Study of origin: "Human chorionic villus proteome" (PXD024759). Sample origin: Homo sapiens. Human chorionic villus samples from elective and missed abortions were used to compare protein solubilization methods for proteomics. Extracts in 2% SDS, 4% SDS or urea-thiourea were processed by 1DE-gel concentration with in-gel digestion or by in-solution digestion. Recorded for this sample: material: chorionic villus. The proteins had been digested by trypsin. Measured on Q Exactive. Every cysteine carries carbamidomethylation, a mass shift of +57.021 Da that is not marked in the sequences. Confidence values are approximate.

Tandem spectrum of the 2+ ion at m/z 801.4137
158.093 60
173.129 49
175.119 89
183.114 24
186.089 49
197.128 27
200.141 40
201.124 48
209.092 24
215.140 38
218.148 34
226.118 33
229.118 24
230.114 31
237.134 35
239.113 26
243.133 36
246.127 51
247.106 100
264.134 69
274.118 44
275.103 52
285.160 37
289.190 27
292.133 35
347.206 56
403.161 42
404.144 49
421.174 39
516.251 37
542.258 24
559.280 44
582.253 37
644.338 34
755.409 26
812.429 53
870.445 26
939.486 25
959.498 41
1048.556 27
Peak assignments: 218.148 y(2), 289.190 y(3), 870.445 y(8), 292.133 b(2), 421.174 b(3), 200.141 y(2)-H2O, 201.124 y(2)-NH3, 274.118 b(2)-H2O, 275.103 b(2)-NH3, 403.161 b(3)-H2O, 404.144 b(3)-NH3, 516.251 b(4)-H2O, 264.134 a(2)
Match: QYELVVHTDIDAAK - fairly high
Mods: none
Error: +2.0 ppm
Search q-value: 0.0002
Protein: NADPH--cytochrome P450 reductase (POR, P16435)
Species: Homo sapiens
Precursor neutral mass: 1600.813 Da
Stretches of unproven order: Q1-Y2, L4-V6, H7-D11, A13-K14